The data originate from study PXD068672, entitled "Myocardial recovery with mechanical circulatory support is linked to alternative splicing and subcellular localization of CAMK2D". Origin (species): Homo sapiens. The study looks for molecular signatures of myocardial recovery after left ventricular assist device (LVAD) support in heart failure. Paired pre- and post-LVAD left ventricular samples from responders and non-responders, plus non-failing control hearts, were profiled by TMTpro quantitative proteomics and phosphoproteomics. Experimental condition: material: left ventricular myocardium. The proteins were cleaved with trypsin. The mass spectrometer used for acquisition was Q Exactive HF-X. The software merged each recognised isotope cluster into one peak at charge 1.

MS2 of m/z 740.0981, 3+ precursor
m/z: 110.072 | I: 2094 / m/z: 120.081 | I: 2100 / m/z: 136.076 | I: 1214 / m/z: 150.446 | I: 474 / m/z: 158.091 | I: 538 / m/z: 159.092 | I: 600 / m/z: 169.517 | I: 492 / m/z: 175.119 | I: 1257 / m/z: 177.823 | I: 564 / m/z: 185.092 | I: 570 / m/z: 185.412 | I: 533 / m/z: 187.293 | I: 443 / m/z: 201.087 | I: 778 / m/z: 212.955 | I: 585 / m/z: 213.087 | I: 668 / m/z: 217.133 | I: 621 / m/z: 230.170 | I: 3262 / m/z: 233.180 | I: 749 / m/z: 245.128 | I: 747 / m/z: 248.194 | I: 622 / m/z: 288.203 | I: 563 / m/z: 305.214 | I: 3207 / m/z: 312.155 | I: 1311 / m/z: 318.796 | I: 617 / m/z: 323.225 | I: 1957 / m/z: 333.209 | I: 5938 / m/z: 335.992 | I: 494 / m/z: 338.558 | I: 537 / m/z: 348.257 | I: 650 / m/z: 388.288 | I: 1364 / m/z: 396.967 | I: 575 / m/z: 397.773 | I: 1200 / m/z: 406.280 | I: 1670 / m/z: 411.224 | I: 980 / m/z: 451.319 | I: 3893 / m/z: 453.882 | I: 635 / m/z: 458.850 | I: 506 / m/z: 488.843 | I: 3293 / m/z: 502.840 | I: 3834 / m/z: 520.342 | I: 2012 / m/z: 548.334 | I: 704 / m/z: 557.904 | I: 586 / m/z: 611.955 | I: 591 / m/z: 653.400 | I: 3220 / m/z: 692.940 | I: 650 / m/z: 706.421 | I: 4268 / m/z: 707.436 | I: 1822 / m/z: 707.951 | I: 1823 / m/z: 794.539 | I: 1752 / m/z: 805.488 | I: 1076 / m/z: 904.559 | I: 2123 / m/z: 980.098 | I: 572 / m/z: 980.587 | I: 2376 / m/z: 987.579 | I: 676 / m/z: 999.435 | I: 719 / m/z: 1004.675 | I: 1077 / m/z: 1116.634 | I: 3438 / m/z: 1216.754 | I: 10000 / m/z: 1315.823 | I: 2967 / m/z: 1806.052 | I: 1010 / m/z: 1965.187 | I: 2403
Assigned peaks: {"451.319": "y1 +K[+304.2071]", "794.539": "b2 +[+304.2071]-GK[+304.2071]", "397.773": "b2(2+)", "1004.675": "b4 +PI", "502.840": "b4(2+)", "1216.754": "b6 +PD", "1315.823": "b7 +V", "707.951": "b8(2+) +V", "520.342": "y2-H3PO4", "706.421": "y3-H3PO4", "805.488": "y4-H3PO4", "904.559": "y5-H3PO4", "1116.634": "y7-H3PO4", "707.436": "p-H3PO4(3+)", "185.092": "internal-PD-CO", "213.087": "internal-PD", "312.155": "internal-PDV", "411.224": "internal-PDVV", "159.092": "W immonium", "305.214": "intact tag"}
Rank 1: [+304.2071]-GK[+304.2071]PIPDVVWS[+79.9663]K[+304.2071] [very strong]
Molecular formula: C82[13C]21H168N17[15N]6O27P | Theoretical neutral mass: 2217.2744 Da | Error: -0.9 ppm | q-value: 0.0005 | Taxon: Homo sapiens | Observed mass: 2217.272 Da | Order not shown by the fragments: G1-K2, P3-I4, P5-D6, W9-S10